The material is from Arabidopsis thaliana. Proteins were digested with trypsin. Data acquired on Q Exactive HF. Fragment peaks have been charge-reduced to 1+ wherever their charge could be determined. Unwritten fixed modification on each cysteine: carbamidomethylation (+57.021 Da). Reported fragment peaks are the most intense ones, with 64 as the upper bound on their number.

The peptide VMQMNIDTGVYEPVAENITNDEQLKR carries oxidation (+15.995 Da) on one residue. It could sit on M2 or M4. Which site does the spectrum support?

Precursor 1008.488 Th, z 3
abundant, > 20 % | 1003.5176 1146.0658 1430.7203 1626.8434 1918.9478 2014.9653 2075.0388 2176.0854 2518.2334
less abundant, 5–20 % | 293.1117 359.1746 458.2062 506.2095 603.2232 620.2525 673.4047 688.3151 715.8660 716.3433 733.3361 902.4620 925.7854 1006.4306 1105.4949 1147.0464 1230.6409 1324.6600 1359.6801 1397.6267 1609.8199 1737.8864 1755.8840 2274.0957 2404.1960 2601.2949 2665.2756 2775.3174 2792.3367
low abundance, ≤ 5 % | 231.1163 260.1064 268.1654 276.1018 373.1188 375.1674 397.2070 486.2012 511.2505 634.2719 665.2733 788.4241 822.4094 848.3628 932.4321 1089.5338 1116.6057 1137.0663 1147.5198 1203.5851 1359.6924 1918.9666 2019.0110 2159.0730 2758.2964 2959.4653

Modification site M4, peptide VMQM(+15.99)NIDTGVYEPVAENITNDEQLKR. b2 at 231.1163, b3 at 359.1746 and y23 at 2665.2756 can be explained by M4 but not by M2.

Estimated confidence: very likely
Alternatives: VM(+15.99)QMNIDTGVYEPVAENITNDEQLKR (long shot)
Peak annotations (best match): 673.4047 = y5, 788.4241 = y6, 902.4620 = y7, 1003.5176 = y8, 1116.6057 = y9, 1230.6409 = y10, 1359.6924 = y11, 1430.7203 = y12, 715.8660 = y12 2+, 1626.8434 = y14, 1755.8840 = y15, 1918.9478 = y16, 2075.0388 = y18, 2176.0854 = y19, 1146.0658 = y20 2+, 2404.1960 = y21, 2518.2334 = y22, 2665.2756 = y23, 231.1163 = b2, 359.1746 = b3, 506.2095 = b4, 620.2525 = b5, 733.3361 = b6, 848.3628 = b7, 1006.4306 = b9, 1105.4949 = b10, 1609.8199 = y14-NH3, 1737.8864 = y15-H2O, 2159.0730 = y19-NH3, 2274.0957 = y20-NH3, 2775.3174 = y24-H2O, 603.2232 = b5-NH3, 260.1064 = internal MQ, 268.1654 = internal PVA, 276.1018 = internal QM(+15.99), 293.1117 = internal YE, 375.1674 = internal M(+15.99)NI, 397.2070 = internal EPVA, 511.2505 = internal PVAEN